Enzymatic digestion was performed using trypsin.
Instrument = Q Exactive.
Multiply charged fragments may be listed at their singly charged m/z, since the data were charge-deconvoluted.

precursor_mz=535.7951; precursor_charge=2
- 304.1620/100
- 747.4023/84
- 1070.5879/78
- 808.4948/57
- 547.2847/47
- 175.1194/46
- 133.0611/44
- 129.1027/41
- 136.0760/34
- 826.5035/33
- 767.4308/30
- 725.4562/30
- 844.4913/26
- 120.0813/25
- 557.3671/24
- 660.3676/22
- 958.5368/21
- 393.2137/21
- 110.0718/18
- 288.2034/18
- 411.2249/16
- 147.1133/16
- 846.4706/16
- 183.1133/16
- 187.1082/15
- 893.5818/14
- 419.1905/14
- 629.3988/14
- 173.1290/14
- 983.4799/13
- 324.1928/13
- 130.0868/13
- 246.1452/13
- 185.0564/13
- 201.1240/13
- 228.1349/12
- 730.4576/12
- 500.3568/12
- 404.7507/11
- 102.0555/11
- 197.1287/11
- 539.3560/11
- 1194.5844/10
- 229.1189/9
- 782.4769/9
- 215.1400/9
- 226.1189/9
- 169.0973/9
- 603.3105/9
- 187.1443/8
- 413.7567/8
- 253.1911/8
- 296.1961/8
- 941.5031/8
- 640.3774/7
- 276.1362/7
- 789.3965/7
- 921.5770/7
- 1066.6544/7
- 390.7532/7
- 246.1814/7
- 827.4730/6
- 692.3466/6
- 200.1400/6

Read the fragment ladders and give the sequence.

The precursor has m/z 535.7951 and charge 2+, which gives a neutral mass of 1069.576 Da.

We read the y series from the C-terminus, starting from water plus a proton (19.018):
y1 175.1194: +156.1016 = R
y2 304.1620: +129.0426 = E
y3 419.1905: +115.0285 = D
y4 547.2847: +128.0942 = K
y5 660.3676: +113.0829 = L/I
y6 747.4023: +87.0347 = S
y7 846.4706: +99.0683 = V
Interval from the last y ion to the full peptide (MH+): 224.11 = a gap of unknown composition

b ions: N-terminus first, starting mass one proton (1.007):
b(n) 324.1928: +323.1855 = a gap of unknown composition
b(n) 411.2249: +87.0321 = S
b(n) 767.4308: +356.2059 = a gap of unknown composition
Gap between the last b ion and the whole peptide (MH+, less water): 285.14 = a gap that could be E + R, or V + W

These singly charged ions give only part of the sequence: [224.11 Da]VSLKDER. I and L are not distinguished.

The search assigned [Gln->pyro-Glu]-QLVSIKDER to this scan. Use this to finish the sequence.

224.11 = [Gln->pyro-Glu]-QL (calculated 224.116)
Whole peptide: calculated 1069.577 Da, measured 1069.576.

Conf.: firm
Peaks accounted for:
| m/z | ion |
|---|---|
| 102.0555 | imm E |
| 175.1194 | y1 |
| 197.1287 | a2 |
| 296.1961 | a3 |
| 304.1620 | y2 |
| 324.1928 | b3 |
| 393.2137 | b4-H2O |
| 411.2249 | b4 |
| 419.1905 | y3 |
| 547.2847 | y4 |
| 660.3676 | y5 |
| 747.4023 | y6 |
| 767.4308 | b7 |
| 846.4706 | y7 |
| 1070.5879 | precursor |